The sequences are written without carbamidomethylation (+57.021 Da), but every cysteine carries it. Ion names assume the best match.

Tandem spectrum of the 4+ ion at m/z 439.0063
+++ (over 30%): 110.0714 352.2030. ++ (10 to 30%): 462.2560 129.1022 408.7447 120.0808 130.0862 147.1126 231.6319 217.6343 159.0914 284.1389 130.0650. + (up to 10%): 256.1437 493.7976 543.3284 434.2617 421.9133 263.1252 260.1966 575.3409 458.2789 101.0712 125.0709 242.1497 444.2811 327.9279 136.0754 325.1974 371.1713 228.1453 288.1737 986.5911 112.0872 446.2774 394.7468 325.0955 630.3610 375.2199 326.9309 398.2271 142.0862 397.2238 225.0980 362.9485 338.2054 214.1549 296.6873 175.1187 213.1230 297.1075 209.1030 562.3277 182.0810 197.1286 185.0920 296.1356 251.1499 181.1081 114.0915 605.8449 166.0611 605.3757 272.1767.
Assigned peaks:
110.0714  immonium H
352.2030  b6(2+)
462.2560  b4
129.1022  y1-H2O
408.7447  b7(2+)
130.0862  y1-NH3
147.1126  y1
231.6319  b4(2+)
159.0914  immonium W
284.1389  int PW
256.1437  int PW-CO
493.7976  b9(2+)
543.3284  y4
434.2617  a4
260.1966  y2
575.3409  b5
458.2789  b8(2+)
101.0712  immonium Q
242.1497  int IQ
325.1974  b3
371.1713  int SPW
228.1453  b2
288.1737  b5(2+)
986.5911  b9
112.0872  immonium R-NH3
446.2774  y3
630.3610  y5
375.2199  b10(3+)
397.2238  int PWL
225.0980  int HS
214.1549  int IQ-CO
209.1030  int AH
562.3277  b10(2+)
185.0920  int SP
296.1356  int AHS
251.1499  int HI
181.1081  int AH-CO
605.8449  b11(2+)
Shortlist:
1) RAPHIQLVAHSPWLK: 99%
PTMs: none
Theoretical neutral mass: 1751.9947 Da
Precursor error: +0.8 ppm
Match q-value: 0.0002
Neutral mass: 1751.996 Da
Order taken from the database: R1-A2

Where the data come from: The sample was sourced from Rattus norvegicus. Scent marks, urine or clitoral gland extracts diluted in 25 mM ammonium bicarbonate, in-solution trypsin digestion; nanoLC C18 (50 cm) 3-40% acetonitrile gradient, Q Exactive or Q Exactive HF, DDA top-10 HCD, label-free quantification. Experimental condition: method: nanoLC-MS/MS, data-dependent acquisition, label-free. The protease here was trypsin.